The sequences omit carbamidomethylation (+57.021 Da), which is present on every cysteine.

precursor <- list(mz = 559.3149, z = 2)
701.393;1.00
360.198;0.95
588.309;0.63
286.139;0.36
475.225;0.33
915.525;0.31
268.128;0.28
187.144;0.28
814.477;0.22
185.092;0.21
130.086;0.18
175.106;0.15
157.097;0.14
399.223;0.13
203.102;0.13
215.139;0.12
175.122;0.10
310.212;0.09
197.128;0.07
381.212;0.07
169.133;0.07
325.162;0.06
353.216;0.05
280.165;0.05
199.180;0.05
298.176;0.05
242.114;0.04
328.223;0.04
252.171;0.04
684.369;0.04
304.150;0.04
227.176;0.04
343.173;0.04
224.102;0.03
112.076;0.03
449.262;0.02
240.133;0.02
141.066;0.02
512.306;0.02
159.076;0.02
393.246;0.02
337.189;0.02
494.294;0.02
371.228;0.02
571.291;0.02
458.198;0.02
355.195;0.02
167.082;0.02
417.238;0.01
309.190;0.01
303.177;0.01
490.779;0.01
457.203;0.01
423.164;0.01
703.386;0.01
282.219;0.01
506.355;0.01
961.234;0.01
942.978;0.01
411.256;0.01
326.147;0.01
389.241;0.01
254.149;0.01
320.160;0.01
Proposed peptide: TTTILLDGQR (prob. 0.99)
Chemical formula: C47H84N14O17; Theoretical neutral mass: 1116.6139 Da; Bond coverage: 8 of 9; Stretches of unproven order: none
Explained peaks: 175.106 (a2) | 175.122 (y1) | 185.092 (b2-H2O) | 187.144 (int. TI-CO) | 197.128 (int. TI-H2O) | 199.180 (int. IL-CO) | 203.102 (b2) | 215.139 (int. TI) | 227.176 (int. IL) | 286.139 (b3-H2O) | 303.177 (y2) | 304.150 (b3) | 310.212 (int. TIL-H2O) | 328.223 (int. TIL) | 343.173 (y3-NH3) | 360.198 (y3) | 389.241 (a4) | 399.223 (b4-H2O) | 417.238 (b4) | 449.262 (y8-H2O++) | 458.198 (y4-NH3) | 475.225 (y4) | 512.306 (b5-H2O) | 588.309 (y5) | 684.369 (y6-NH3) | 701.393 (y6) | 814.477 (y7) | 915.525 (y8)

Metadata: Source organism: Homo sapiens. Enzymatic digestion was performed using trypsin. The technique used to fragment the peptides was HCD.